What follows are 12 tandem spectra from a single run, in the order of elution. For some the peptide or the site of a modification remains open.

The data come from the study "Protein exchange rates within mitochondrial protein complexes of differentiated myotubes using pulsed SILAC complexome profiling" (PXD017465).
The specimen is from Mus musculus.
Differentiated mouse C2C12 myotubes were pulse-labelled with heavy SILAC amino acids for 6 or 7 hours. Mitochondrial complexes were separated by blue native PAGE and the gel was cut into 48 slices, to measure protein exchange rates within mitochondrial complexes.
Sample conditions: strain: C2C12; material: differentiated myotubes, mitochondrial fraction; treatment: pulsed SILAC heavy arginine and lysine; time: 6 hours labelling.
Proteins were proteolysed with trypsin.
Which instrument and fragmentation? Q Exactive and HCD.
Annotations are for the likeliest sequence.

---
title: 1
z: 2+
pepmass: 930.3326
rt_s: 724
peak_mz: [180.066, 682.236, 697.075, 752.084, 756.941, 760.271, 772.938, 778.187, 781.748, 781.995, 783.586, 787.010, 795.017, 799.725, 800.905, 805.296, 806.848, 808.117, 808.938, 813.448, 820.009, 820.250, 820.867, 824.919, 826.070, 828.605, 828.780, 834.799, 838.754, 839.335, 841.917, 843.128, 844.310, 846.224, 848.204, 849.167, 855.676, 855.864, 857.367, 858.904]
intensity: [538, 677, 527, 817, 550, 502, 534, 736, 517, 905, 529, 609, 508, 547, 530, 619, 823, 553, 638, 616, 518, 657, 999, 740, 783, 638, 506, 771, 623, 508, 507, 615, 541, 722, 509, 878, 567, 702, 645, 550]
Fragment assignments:
820.250: b7
Best match: EDDC(cam)ENGEDETHC(cam)NK(+8)
Certainty: 25%
Lower-ranked matches: something unlisted (confidence 75%)
Precursor neutral mass: 1858.651 Da

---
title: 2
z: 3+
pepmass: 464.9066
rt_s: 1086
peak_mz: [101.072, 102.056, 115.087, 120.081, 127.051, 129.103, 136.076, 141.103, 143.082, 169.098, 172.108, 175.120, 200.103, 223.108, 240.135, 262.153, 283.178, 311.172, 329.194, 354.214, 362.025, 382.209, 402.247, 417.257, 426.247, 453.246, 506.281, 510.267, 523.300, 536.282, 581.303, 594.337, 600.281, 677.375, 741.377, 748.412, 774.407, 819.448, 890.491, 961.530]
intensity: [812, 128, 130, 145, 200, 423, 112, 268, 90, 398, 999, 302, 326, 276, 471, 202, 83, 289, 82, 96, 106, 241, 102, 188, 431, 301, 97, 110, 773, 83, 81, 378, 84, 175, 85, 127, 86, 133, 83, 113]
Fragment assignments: nothing assigned
Best match: no reliable match
Precursor neutral mass: 1391.698 Da

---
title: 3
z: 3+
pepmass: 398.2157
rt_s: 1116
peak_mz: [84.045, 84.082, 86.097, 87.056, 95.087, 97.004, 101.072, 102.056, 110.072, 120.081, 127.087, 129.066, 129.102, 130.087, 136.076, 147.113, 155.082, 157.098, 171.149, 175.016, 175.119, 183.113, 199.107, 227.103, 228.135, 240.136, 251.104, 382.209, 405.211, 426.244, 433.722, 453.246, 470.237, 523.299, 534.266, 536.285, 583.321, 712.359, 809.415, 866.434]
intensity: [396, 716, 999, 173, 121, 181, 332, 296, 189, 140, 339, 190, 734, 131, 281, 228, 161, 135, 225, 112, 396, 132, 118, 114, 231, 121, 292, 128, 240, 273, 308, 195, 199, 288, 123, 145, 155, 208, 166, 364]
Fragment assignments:
147.113: y1 +K
470.237: y3 +H(cam)E
583.321: y4 +L
712.359: y5 +E
809.415: y6 +P
405.211: y6++
866.434: y7 +G
433.722: y7++
129.066: b2 +AG
228.135: b3 +V
129.102: y1-H2O
130.087: y1-NH3
101.072: a2
534.266: int(PELH(cam))
84.045: imm E-H2O
84.082: imm K-NH3
86.097: imm L/I
102.056: imm E
110.072: imm H
Best match: AGVVGPELH(cam)EK
Certainty: 45%
Lower-ranked matches: AGVVGPELHE(cam)K (confidence 30%); something unlisted (confidence 25%)
The peaks do not settle the modification site.
Precursor neutral mass: 1191.625 Da

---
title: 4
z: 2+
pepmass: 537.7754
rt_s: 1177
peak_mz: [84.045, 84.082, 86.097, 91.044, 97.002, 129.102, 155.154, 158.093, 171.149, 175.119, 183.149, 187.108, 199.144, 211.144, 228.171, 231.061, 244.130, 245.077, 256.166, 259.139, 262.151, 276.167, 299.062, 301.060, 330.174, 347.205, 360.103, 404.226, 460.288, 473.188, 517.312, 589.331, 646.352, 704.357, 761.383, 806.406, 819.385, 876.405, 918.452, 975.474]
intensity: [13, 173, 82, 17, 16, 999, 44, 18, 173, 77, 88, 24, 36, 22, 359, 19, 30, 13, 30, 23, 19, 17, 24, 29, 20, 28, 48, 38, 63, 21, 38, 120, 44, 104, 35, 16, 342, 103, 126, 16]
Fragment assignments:
175.119: y1 +R
276.167: y2 +T
347.205: y3 +A
460.288: y4 +L
589.331: y5 +E
704.357: y6 +D
819.385: y7 +D
918.452: y8 +V
256.166: b2 +(cam)-VV
158.093: y1-NH3
259.139: y2-NH3
330.174: y3-NH3
129.102: a1
228.171: a2
231.061: int(DD)
245.077: int(DE)
360.103: int(DDE)
473.188: int(DDEL)
84.045: imm E-H2O
86.097: imm L/I
Best match: (cam)-VVDDELATR
Certainty: 75%
Lower-ranked matches: something unlisted (confidence 25%)
Precursor neutral mass: 1073.536 Da

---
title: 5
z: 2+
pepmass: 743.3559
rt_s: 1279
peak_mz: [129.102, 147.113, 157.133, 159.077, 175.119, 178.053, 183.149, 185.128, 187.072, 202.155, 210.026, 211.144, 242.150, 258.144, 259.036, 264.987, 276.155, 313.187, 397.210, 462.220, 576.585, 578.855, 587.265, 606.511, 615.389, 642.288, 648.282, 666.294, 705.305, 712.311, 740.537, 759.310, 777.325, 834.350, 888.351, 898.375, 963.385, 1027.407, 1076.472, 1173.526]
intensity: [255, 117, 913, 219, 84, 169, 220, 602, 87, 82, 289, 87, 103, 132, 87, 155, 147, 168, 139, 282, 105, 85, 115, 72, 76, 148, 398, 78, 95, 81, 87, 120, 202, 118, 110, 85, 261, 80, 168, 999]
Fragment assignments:
147.113: y1 +K
276.155: y2 +E
462.220: y4 +GE
648.282: y6 +GE
777.325: y7 +E
963.385: y8 +E(cam)
1076.472: y9 +L
1173.526: y10 +P
587.265: y10++
185.128: b2 +AL
313.187: b3 +Q
129.102: y1-H2O
258.144: y2-H2O
759.310: y7-H2O
642.288: y11-H2O++
157.133: a2
159.077: int(EG-CO)
183.149: int(PL-CO)
187.072: int(EG)
211.144: int(PL)
242.150: int(LQ)
397.210: int(PLE(cam))
712.311: int(PLE(cam)EGE)
Best match: ALQPLE(cam)EGEGEEK
Certainty: 70%
Lower-ranked matches: something unlisted (confidence 30%)
Precursor neutral mass: 1484.697 Da

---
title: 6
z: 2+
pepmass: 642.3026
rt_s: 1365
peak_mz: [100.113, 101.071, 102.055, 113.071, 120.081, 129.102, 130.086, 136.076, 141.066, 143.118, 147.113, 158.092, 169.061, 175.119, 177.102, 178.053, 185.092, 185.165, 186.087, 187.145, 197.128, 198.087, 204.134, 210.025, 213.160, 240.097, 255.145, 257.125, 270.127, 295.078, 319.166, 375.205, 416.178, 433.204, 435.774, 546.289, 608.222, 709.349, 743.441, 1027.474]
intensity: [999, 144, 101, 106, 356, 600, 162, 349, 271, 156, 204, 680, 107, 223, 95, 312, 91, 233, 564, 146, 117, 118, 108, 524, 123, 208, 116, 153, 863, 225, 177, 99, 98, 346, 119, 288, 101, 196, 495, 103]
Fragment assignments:
147.113: y1 +K
433.204: y3 +ND(cam)
546.289: y4 +I
709.349: y5 +Y
186.087: b2 +NA
257.125: b3 +A
129.102: y1-H2O
130.086: y1-NH3
416.178: y3-NH3
169.061: b2-NH3
240.097: b3-NH3
158.092: a2
120.081: imm F
136.076: imm Y
Best match: NAAGNFYIND(cam)K
Certainty: 75%
Lower-ranked matches: something unlisted (confidence 25%)
Precursor neutral mass: 1282.591 Da

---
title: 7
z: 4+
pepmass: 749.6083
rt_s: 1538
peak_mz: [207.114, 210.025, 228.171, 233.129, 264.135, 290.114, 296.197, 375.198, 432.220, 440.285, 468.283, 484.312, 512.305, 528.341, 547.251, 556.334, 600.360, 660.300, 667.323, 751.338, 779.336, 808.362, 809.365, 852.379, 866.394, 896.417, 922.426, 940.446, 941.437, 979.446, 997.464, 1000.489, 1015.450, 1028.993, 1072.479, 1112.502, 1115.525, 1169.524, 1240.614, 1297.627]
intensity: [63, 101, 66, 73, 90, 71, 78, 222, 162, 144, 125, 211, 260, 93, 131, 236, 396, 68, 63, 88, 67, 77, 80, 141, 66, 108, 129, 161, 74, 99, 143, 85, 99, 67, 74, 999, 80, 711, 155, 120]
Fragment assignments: nothing assigned
Best match: no confident match
Precursor neutral mass: 2994.404 Da

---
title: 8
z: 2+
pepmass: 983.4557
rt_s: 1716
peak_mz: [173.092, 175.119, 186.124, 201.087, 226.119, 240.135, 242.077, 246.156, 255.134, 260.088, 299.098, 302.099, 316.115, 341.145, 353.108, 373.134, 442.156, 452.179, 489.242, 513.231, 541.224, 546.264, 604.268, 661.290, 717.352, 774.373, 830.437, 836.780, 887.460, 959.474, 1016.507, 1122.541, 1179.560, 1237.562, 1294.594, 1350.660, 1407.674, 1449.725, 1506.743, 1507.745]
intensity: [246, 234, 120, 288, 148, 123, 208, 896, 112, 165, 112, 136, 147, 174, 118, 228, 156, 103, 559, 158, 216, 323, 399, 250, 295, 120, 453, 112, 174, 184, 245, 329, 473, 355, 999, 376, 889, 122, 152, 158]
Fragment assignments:
175.119: y1 +R
246.156: y2 +A
489.242: y4 +QD
604.268: y5 +D
717.352: y6 +I
830.437: y7 +L
1016.507: y8 +E(cam)
1179.560: y9 +Y
1294.594: y10 +D
1407.674: y11 +I
1506.743: y12 +V
201.087: b2 +AE
316.115: b3 +D
373.134: b4 +G
442.156: b5-H2O
541.224: b6-H2O
173.092: a2
242.077: int(DGS-H2O)
260.088: int(DGS)
302.099: int(EDG)
1507.745: y12 iso1
Best match: AEDGSVIDYE(cam)LIDQDAR
Certainty: 35%
Lower-ranked matches: AEDGSVID(cam)YELIDQDAR (confidence 20%); AEDGSVIDYELID(cam)QDAR (confidence 10%); AEDGSVIDYELIDQD(cam)AR (confidence 10%); something unlisted (confidence 25%)
The peaks do not settle the modification site.
Precursor neutral mass: 1964.897 Da

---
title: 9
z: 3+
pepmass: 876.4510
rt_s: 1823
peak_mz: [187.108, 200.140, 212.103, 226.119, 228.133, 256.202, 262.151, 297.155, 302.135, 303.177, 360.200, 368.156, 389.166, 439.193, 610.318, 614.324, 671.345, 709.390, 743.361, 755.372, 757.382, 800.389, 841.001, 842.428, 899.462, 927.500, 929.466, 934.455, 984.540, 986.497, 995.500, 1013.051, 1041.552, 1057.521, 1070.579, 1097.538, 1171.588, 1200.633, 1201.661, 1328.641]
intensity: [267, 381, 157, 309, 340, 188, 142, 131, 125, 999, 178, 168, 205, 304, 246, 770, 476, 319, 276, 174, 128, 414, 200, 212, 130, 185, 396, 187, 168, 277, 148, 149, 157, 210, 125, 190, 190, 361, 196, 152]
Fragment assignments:
986.497: y16++
757.382: b6
995.500: b9-H2O
Best match: LQIWDTAGQER(+10)FR(+10)SVTHAYYR(+10)
Certainty: 40%
Lower-ranked matches: DNVHGC(cam)PFKVLISILQSC(cam)RDLR (confidence 5%); something unlisted (confidence 55%)
Another sequence also explains some of the peaks.
Precursor neutral mass: 2626.331 Da

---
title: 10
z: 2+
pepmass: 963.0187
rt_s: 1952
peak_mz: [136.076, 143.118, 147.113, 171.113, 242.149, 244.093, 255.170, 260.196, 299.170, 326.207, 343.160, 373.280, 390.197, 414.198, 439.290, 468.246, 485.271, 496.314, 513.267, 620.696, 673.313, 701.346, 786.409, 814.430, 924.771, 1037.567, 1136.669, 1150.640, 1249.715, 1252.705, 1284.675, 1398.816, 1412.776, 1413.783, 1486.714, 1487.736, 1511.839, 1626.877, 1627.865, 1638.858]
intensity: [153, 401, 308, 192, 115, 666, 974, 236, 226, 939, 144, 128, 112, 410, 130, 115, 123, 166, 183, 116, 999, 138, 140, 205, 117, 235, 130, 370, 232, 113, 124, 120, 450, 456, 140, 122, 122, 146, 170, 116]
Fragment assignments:
147.113: y1 +K
260.196: y2 +L
373.280: y3 +L
1037.567: y9
1150.640: y10 +L
1249.715: y11 +V
1412.776: y12 +Y
1511.839: y13 +V
1626.877: y14 +D
171.113: b2 +GI
299.170: b3 +Q
414.198: b4 +D
513.267: b5 +V
143.118: a2
485.271: a5
343.160: int(QDV)
136.076: imm Y
1413.783: y12 iso1
Best match: GIQDVYVLSEQQGLLLK with a sodium ion in place of a proton (+21.982 Da) (unlocalised)
Certainty: 90%
Lower-ranked matches: n/a
Species: Mus musculus
Precursor neutral mass: 1924.023 Da

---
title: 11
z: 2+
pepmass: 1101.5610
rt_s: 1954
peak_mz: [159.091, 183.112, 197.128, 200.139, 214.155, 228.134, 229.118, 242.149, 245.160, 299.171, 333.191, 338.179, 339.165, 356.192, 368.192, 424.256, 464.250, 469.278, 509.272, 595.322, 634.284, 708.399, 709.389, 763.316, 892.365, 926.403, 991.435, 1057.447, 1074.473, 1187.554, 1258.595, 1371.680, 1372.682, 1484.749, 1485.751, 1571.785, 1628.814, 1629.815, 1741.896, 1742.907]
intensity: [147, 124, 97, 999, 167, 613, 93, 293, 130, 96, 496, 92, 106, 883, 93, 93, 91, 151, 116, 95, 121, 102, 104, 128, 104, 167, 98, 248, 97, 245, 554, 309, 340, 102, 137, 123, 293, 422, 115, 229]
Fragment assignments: nothing assigned
Best match: no peptide assigned
Precursor neutral mass: 2201.107 Da

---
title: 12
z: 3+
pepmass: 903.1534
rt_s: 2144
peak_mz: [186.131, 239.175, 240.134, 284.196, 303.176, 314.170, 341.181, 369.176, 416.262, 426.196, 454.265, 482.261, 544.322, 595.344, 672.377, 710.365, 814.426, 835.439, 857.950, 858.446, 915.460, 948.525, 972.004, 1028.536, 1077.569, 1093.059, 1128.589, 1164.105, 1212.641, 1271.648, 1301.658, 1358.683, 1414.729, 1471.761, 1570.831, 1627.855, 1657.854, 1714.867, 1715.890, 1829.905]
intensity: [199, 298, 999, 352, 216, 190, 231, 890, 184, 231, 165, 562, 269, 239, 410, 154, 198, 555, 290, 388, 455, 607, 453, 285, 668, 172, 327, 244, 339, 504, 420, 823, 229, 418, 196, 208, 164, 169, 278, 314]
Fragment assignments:
303.176: y2 +QR
416.262: y3 +L
544.322: y4 +Q
672.377: y5 +Q
835.439: y6 +Y
948.525: y7 +L
1077.569: y8 +E
1271.648: y9 +H(cam)
1358.683: y10 +S
1471.761: y11 +I
1570.831: y12 +V
1627.855: y13 +G
814.426: y13++
1714.867: y14 +S
857.950: y14++
1829.905: y15 +D
915.460: y15++
972.004: y16++ +L
1028.536: y17++ +L
1093.059: y18++ +E
1128.589: y19++ +A
1164.105: y20++ +A
1212.641: y21++ +P
284.196: b3 +ALV
240.134: int(PAA)
314.170: int(AEL)
369.176: int(PAAE)
482.261: int(PAAEL)
595.344: int(PAAELL)
858.446: y14++ iso1
Best match: ALVPAAELLDSGVISH(cam)ELYQQLQR
Certainty: 85%
Lower-ranked matches: something unlisted (confidence 15%)
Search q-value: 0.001
Species: Mus musculus
Precursor neutral mass: 2706.438 Da
Stretches of unproven order: A1-V3, Q23-R24